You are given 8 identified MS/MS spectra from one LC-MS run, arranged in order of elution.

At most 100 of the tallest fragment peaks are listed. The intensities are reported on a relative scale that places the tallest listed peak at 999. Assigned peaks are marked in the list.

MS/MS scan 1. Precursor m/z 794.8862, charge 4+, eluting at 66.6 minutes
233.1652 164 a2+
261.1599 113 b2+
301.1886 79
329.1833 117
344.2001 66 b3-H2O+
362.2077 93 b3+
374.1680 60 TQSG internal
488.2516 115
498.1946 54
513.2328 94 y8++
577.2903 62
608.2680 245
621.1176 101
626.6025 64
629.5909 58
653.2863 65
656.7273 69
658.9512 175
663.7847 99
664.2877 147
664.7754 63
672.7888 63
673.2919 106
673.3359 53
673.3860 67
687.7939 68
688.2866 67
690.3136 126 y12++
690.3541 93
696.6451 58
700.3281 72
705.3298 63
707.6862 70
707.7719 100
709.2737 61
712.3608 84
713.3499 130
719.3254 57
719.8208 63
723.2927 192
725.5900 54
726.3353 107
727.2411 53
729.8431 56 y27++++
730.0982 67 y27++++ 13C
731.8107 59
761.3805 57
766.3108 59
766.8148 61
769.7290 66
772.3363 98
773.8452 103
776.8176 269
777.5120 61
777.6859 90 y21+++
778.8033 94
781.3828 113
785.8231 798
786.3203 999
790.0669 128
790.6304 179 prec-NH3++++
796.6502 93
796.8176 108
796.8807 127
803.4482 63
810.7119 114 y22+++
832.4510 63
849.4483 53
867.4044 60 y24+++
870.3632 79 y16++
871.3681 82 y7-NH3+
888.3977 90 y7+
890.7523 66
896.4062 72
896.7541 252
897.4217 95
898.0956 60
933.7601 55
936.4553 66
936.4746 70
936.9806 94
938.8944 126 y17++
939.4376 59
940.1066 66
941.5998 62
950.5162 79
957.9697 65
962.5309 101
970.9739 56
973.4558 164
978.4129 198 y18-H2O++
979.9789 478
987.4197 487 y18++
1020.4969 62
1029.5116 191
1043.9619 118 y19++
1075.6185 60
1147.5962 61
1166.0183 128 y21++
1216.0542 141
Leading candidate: FLTQSGIVMLLPHGMDGAGPEHSSC(cam)HIER (good, 90%)
Formula: C136H214N40O42S3; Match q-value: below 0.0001; Measured neutral mass: 3175.516 Da

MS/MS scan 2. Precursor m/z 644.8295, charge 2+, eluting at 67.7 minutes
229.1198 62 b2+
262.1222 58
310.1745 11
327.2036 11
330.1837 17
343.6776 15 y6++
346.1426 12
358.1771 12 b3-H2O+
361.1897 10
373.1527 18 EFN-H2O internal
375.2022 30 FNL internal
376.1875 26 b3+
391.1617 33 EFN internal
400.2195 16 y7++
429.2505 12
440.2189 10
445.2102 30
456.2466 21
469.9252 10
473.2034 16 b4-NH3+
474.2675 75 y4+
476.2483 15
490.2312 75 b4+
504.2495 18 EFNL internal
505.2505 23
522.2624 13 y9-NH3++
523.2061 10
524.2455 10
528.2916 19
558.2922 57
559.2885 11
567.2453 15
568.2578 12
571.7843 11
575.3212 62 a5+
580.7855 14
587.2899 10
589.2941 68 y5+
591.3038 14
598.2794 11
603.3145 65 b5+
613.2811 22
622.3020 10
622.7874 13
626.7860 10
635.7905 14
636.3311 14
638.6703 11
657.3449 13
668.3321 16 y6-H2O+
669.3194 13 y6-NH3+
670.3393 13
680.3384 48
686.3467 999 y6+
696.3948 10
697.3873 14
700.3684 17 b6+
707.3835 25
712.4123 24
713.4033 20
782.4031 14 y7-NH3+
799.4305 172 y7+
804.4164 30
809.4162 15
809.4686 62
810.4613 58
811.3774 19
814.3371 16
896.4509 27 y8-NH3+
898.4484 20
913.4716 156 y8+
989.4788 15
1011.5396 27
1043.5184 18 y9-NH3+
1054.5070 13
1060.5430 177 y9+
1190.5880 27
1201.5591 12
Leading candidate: VEFNLPDLEGR (firm, 99%)
Formula: C57H89N15O19; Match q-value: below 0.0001; Measured neutral mass: 1287.644 Da

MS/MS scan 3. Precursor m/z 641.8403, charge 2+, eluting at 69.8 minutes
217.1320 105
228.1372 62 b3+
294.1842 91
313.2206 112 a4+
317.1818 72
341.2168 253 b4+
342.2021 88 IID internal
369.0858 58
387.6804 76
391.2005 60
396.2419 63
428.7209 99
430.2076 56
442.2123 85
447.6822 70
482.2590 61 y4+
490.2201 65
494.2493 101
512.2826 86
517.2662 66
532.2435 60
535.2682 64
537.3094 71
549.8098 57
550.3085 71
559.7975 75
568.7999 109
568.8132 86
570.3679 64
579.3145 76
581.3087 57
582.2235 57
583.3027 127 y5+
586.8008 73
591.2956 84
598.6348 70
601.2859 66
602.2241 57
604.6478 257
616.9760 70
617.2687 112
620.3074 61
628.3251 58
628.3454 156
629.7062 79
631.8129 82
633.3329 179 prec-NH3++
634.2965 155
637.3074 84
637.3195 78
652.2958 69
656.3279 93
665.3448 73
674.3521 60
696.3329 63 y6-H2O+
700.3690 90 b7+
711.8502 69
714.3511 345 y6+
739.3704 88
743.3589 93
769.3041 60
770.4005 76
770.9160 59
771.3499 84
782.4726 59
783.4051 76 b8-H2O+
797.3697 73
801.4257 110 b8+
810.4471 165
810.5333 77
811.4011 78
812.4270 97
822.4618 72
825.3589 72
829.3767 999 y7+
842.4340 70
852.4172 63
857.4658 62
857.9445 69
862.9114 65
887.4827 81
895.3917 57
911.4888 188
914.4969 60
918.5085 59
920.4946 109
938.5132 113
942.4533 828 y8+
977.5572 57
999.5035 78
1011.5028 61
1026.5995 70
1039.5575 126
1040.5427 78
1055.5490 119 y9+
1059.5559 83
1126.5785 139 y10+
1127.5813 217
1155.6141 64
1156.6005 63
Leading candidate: GVAIIDMTSFTK (firm, 99%)
Formula: C57H95N13O18S; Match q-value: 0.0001; Measured neutral mass: 1281.666 Da
Probably mixed in: DPNGLHHPFVFEFELK (3+, m/z 642.66): b6+ 634.30, y5+ 665.34, b7+ 771.35, y7+ 911.49, y9+ 1155.61

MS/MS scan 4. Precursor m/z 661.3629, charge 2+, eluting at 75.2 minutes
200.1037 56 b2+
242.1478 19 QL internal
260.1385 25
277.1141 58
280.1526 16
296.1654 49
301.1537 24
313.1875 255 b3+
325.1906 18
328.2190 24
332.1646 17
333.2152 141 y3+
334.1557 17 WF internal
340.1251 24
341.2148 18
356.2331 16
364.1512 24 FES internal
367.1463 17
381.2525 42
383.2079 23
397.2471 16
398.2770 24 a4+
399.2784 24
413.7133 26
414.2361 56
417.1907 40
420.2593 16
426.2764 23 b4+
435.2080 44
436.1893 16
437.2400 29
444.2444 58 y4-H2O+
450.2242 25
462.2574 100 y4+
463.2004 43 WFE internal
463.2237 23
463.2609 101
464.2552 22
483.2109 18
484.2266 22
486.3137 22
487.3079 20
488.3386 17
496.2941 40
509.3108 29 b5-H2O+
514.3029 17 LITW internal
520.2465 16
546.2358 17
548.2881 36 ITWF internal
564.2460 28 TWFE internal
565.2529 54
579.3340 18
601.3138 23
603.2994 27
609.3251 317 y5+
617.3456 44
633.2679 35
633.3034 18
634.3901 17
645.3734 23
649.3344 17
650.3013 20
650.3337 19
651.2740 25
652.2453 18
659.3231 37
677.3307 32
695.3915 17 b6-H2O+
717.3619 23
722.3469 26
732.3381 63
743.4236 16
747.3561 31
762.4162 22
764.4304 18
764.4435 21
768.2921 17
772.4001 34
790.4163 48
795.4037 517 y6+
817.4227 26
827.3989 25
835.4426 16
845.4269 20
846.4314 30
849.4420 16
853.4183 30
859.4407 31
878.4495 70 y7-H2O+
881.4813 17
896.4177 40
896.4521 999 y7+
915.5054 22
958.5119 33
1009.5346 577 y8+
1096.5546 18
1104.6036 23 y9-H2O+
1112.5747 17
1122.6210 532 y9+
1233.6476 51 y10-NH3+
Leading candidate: AQLITWFESVK (firm, 99%)
Formula: C63H96N14O17; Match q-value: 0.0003; Measured neutral mass: 1320.711 Da

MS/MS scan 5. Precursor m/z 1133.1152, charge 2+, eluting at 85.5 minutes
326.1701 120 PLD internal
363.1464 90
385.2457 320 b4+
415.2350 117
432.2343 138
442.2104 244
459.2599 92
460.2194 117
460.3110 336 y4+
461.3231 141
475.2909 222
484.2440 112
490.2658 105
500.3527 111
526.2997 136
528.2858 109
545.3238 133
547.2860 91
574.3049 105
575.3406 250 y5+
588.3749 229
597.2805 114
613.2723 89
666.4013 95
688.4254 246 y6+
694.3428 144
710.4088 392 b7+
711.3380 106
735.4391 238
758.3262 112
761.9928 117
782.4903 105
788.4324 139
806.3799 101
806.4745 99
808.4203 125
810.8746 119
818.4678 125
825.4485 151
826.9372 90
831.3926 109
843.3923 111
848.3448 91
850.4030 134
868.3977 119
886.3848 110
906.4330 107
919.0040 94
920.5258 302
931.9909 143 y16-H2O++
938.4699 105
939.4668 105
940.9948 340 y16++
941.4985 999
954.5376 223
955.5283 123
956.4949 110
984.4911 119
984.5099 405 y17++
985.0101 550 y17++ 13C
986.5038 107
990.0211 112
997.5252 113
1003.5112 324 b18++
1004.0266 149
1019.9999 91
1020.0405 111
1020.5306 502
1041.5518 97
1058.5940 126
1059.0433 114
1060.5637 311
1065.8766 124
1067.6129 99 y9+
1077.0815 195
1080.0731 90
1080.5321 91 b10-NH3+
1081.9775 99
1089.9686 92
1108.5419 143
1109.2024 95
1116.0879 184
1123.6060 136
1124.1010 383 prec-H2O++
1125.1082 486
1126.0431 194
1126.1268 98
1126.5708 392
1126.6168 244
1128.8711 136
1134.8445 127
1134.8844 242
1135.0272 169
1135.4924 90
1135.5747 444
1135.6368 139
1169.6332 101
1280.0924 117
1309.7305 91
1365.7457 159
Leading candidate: ILASPLDNLC(cam)TLHEIDTVLK (firm, 98%)
Formula: C100H169N25O32S; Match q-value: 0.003; Measured neutral mass: 2264.216 Da

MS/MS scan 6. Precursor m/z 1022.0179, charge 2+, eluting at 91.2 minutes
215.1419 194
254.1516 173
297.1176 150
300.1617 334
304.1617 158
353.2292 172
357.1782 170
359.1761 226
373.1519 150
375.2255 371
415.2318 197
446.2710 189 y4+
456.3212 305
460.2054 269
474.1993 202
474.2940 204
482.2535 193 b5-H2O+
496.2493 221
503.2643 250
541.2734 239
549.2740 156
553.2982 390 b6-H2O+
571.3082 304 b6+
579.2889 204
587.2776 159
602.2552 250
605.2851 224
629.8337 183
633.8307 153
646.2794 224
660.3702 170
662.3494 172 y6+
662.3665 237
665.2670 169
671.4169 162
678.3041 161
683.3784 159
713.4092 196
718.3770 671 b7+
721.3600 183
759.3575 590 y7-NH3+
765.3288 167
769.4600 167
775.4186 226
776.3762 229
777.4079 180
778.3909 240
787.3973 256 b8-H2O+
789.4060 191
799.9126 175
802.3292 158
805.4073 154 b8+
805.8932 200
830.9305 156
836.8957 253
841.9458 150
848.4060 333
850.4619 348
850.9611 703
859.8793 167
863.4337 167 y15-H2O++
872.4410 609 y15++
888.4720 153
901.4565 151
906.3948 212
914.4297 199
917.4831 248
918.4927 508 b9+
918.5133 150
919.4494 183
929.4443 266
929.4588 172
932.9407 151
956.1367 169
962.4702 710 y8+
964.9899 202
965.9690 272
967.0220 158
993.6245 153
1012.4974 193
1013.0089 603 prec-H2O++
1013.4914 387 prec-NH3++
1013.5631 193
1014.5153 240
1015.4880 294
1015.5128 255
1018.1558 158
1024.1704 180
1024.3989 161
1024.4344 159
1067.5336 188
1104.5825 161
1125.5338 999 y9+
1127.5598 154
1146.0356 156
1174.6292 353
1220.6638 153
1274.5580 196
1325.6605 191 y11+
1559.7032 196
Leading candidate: LGELSAFSIYWNTDAISR (firm, 99%)
Formula: C93H139N23O29; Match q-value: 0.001; Measured neutral mass: 2042.021 Da

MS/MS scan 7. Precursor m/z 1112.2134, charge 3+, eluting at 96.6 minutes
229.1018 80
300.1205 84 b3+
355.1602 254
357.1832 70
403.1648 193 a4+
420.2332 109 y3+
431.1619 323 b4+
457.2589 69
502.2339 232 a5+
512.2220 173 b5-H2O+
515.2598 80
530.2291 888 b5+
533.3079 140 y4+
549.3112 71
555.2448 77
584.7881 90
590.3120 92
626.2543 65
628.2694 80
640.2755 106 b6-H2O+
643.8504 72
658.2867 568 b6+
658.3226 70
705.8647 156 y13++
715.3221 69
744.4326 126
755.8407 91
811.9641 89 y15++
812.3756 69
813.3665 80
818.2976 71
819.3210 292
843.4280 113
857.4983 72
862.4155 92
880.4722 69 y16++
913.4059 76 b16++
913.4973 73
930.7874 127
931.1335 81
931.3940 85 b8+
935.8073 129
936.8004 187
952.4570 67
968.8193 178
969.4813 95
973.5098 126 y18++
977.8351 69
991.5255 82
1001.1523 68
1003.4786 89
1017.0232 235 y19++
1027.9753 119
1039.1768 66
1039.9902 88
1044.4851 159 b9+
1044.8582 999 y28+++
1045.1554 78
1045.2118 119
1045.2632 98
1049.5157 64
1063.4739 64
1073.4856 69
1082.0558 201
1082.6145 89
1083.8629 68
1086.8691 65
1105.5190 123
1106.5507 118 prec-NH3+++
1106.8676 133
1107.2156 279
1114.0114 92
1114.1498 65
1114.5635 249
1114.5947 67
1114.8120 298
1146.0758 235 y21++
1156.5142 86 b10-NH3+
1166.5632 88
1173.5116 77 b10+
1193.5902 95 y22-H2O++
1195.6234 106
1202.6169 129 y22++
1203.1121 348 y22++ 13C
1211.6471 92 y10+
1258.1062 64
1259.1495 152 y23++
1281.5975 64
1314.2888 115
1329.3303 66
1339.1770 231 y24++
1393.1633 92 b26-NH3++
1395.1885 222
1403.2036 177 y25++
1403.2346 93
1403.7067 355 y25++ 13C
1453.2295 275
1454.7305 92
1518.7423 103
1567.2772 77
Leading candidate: SDPMVQC(cam)IIEESGEHIVAGAGELHLEIC(cam)LK (firm, 99%)
Formula: C142H232N38O48S3; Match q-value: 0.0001; Measured neutral mass: 3333.618 Da

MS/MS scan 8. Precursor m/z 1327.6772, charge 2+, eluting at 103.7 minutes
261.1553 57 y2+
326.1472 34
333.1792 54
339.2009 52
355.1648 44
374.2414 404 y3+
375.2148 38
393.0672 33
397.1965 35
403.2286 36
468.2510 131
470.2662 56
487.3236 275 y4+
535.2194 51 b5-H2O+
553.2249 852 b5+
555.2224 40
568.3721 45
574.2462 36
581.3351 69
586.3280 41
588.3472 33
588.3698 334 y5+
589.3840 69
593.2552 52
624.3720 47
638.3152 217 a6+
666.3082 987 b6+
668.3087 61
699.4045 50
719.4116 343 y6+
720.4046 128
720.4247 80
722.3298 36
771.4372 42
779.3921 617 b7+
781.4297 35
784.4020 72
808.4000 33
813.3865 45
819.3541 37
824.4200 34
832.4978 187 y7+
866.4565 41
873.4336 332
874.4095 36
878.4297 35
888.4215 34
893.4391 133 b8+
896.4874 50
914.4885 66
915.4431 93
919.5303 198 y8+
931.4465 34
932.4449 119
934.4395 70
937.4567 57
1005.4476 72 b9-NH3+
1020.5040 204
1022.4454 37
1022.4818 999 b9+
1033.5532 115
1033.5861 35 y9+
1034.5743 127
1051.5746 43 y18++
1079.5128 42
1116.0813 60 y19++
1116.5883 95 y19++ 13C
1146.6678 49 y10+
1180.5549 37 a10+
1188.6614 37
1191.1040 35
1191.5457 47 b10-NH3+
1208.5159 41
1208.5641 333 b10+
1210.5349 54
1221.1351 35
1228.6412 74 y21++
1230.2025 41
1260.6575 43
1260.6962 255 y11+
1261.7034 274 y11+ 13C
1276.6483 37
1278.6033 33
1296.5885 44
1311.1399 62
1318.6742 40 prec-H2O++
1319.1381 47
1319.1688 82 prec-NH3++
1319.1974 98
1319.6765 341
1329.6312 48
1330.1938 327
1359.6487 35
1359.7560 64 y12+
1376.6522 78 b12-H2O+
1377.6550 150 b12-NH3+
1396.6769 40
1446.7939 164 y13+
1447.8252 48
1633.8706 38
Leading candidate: (pyro)-QSPQEILNEWSVNLNSLMTIINK (firm, 99%)
Formula: C117H188N30O38S; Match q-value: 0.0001; Measured neutral mass: 2653.340 Da

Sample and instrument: Organism(s): Adineta vaga. Bdelloid rotifer Adineta vaga was exposed to X-ray radiation and its soluble proteome was compared with non-irradiated animals at several times after irradiation. The aim was to find proteins induced by ionizing radiation, such as a horizontally acquired DNA ligase. Sample details: material: whole animal soluble protein extract. Protease used: trypsin. The measurements were made on timsTOF Pro.